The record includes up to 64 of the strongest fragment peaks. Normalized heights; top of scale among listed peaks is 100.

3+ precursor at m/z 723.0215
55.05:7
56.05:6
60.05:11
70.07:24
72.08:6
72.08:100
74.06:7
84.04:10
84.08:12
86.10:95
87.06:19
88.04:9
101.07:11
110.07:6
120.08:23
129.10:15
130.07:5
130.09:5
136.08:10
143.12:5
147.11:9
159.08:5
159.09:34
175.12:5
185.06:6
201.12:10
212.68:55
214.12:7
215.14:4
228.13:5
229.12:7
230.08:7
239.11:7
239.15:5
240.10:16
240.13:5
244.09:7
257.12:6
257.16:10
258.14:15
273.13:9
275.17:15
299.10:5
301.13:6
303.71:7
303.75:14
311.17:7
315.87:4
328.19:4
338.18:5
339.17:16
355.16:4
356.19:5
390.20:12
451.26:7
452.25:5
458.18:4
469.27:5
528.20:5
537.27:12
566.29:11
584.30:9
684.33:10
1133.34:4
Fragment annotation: 147.11: y1 | 74.06: y1^2 | 275.17: y2 | 390.20: y3 | 537.27: y4 | 684.33: y5 | 257.12: b2 | 356.19: b3 | 469.27: b4 | 584.30: b5 | 129.10: y1-H2O | 130.09: y1-NH3 | 257.16: y2-H2O | 258.14: y2-NH3 | 239.11: b2-H2O | 240.10: b2-NH3 | 338.18: b3-H2O | 339.17: b3-NH3 | 451.26: b4-H2O | 452.25: b4-NH3 | 566.29: b5-H2O | 101.07: a1 | 159.08: internal SA | 201.12: internal ID-CO | 214.12: internal VN | 228.13: internal QV | 229.12: internal ID | 230.08: internal ND | 244.09: internal DQ | 273.13: internal NW-CO | 301.13: internal NW | 328.19: internal VID | 458.18: internal DLND | 60.05: Imm-S | 72.08: Imm-V | 84.04: Imm-Q-NH3 | 84.08: Imm-K-NH3 | 86.10: Imm-L/I | 87.06: Imm-N | 88.04: Imm-D | 120.08: Imm-F | 159.09: Imm-W
Assignment: QQVIDLNDSAVNWFFDQK [firm, 99%]
Modified residues: none
Calculated mass: 2166.0382 Da
Mass error: +2.1 ppm
Explained intensity: 75%
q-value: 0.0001
Order not shown by the fragments: L6-W13

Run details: This sample is of Fructobacillus tropaeoli origin. Experimental condition: strain: CRL 2034; material: cell-free extract; medium: MRSf; time: 24 h growth; extract: size-exclusion chromatography selenium peak fraction, trypsin digest. The peptides come from proteins digested with trypsin. How were the spectra acquired? On Q Exactive HF, using HCD.